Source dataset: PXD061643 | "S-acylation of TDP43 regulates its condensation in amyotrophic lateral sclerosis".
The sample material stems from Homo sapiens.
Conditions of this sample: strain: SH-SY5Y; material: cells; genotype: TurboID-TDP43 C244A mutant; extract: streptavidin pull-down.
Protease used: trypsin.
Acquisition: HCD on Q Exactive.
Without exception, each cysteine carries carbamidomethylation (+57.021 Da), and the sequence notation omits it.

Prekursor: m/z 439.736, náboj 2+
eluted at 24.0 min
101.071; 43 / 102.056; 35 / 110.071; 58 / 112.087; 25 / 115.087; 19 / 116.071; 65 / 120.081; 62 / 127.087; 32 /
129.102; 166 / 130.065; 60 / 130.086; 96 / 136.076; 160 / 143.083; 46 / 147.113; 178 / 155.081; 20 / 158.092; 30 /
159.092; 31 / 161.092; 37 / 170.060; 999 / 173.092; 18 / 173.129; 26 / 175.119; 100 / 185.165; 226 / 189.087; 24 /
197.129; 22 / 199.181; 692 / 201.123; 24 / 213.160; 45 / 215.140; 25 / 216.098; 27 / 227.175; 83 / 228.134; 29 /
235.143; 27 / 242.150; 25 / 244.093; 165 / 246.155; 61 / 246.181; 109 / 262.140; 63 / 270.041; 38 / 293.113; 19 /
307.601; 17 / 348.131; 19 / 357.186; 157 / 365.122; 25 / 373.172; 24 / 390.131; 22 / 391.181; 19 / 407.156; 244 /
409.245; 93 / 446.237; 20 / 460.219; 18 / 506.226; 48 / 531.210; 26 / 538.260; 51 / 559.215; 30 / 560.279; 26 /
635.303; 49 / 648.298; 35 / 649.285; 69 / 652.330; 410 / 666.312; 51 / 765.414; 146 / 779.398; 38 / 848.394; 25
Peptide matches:
1. VLQFEDK (98%)
Elemental formula: C40H63N9O13
Explained intensity: 21%
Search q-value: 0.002
Taxon: Homo sapiens
Measured neutral mass: 877.457 Da
Peptide ends: one end was not made by the enzyme
Matched peaks: 101.071 = immonium Q; 102.056 = immonium E; 120.081 = immonium F; 129.102 = y1-H2O; 130.086 = y1-NH3; 147.113 = y1; 185.165 = a2; 213.160 = b2; 262.140 = y2; 373.172 = y3-H2O; 391.181 = y3; 538.260 = y4; 648.298 = y5-H2O; 649.285 = y5-NH3; 666.312 = y5; 779.398 = y6